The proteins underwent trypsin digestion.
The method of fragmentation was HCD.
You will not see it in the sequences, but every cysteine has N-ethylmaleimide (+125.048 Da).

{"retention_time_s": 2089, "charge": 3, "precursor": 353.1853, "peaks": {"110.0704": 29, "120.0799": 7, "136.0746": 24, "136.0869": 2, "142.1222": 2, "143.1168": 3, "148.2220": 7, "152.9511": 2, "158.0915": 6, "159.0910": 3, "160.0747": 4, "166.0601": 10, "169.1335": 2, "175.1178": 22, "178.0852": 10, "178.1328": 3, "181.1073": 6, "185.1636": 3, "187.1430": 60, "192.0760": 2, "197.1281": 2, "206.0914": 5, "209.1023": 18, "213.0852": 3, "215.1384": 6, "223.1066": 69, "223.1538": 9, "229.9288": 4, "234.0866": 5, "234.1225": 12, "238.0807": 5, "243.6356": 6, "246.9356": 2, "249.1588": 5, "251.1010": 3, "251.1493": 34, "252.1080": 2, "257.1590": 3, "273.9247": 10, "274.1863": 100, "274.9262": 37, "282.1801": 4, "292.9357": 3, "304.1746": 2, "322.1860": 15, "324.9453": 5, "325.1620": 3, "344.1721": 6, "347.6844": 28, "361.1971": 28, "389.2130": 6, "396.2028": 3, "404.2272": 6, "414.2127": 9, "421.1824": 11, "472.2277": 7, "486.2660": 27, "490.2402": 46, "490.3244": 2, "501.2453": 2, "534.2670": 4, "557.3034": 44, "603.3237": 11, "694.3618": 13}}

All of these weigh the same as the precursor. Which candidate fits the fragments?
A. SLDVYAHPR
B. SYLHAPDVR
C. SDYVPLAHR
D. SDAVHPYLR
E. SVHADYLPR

B, that is, SYLHAPDVR. The number of matched b and y ions is 1 for A, 11 for B, 1 for C, 1 for D and 1 for E.

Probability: 0.99
Annotation: y2+ = 274.1863, a2+ = 223.1066, y5+ = 557.3034, LH internal = 251.1493, immonium H = 110.0704, y6++ = 347.6844, y4+ = 486.2660, immonium Y = 136.0746, y1+ = 175.1178, HA internal = 209.1023, LHA internal = 322.1860, y6+ = 694.3618, HAPD internal = 421.1824, YLH internal = 414.2127, LH-CO internal = 223.1538, y1-NH3+ = 158.0915, y7++ = 404.2272, HA-CO internal = 181.1073, y4++ = 243.6356, y3+ = 389.2130, y2-NH3+ = 257.1590, PD internal = 213.0852, b2+ = 251.1010, b4+ = 501.2453